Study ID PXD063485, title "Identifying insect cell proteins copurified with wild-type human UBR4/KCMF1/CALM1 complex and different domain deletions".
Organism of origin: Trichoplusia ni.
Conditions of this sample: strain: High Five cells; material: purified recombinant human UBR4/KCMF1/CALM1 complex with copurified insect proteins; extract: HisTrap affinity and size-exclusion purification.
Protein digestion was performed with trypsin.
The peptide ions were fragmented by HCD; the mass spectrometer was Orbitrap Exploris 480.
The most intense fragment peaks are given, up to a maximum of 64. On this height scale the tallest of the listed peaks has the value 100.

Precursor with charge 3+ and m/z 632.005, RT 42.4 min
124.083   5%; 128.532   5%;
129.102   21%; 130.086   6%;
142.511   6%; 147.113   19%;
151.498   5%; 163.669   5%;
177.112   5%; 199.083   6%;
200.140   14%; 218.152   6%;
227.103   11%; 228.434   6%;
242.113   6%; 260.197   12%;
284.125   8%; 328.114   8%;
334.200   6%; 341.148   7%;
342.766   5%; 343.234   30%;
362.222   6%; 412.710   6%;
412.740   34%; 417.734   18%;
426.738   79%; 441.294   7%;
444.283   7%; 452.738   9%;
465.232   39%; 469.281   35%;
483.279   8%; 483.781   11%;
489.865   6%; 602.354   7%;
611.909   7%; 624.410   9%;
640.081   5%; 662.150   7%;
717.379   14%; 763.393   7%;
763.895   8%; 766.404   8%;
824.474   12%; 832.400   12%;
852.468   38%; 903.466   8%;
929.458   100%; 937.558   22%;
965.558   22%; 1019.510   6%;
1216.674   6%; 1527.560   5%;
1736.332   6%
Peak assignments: 147.11 = y1; 343.23 = y3; 444.28 = y4; 602.35 = y6; 717.38 = y7; 832.40 = y8; 929.46 = y9; 465.23 = y9++; 441.29 = b3; 334.20 = b5++; 852.47 = b8; 426.74 = b8++; 965.56 = b9; 483.28 = b9++; 129.10 = y1-H2O; 130.09 = y1-NH3; 417.73 = b8-H2O++; 824.47 = a8; 937.56 = a9; 227.10 = internal PE; 284.13 = internal PEG; 328.11 = internal PDD; 341.15 = internal PEGG
Match: [+57.0215]-RKVPEGGAIPDDASTPVK
How sure: 0.55
Alternative assignments: RK[+57.0215]VPEGGAIPDDASTPVK - 0.15; anything else - 0.30